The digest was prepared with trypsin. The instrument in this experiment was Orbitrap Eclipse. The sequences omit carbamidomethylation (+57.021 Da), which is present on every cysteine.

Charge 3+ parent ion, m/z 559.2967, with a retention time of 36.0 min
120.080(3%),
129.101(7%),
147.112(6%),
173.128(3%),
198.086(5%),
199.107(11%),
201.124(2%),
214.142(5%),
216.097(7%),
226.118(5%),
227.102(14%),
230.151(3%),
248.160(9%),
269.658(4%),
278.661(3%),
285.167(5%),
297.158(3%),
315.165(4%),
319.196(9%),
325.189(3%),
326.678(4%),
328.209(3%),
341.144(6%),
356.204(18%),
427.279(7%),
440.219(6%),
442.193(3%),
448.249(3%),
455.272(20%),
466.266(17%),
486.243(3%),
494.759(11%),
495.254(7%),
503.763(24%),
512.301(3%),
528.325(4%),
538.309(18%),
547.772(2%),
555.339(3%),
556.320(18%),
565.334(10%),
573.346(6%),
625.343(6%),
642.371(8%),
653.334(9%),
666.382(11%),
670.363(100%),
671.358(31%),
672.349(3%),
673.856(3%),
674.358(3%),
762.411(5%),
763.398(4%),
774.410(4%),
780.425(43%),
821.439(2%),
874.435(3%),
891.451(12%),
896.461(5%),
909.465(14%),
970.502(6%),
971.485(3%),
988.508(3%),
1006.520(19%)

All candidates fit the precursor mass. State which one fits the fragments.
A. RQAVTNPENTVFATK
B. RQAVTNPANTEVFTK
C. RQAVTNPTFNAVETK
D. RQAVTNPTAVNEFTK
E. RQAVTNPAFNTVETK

Choose A, RQAVTNPENTVFATK. b and y ion matches: 17 for A, 11 for B, 11 for C, 11 for D and 11 for E.

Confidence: confident
Peaks accounted for: 120.080 Imm-F, 129.101 y1-H2O, 147.112 y1, 173.128 internal VT-CO, 198.086 internal TN-H2O, 199.107 internal PE-CO, 201.124 internal VT, 216.097 internal TN, 227.102 internal PE, 230.151 y2-H2O, 248.160 y2, 269.658 b5-H2O++, 278.661 b5++, 285.167 b2, 297.158 internal VTN-H2O, 315.165 internal VTN, 319.196 y3, 326.678 b6-H2O++, 328.209 a3, 341.144 internal NPE, 356.204 b3, 427.279 a4, 440.219 b8-NH3++, 442.193 internal TNPE, 455.272 b4, 466.266 y4, 494.759 y9-H2O++, 495.254 y9-NH3++, 503.763 y9++, 528.325 a5, 538.309 b5-H2O, 556.320 b5, 565.334 y5, 642.371 a6, 653.334 b6-NH3, 666.382 y6, 670.363 b6, 762.411 y7-H2O, 763.398 y7-NH3, 780.425 y7, 891.451 y8-H2O, 896.461 b8, 909.465 y8, 988.508 y9-H2O, 1006.520 y9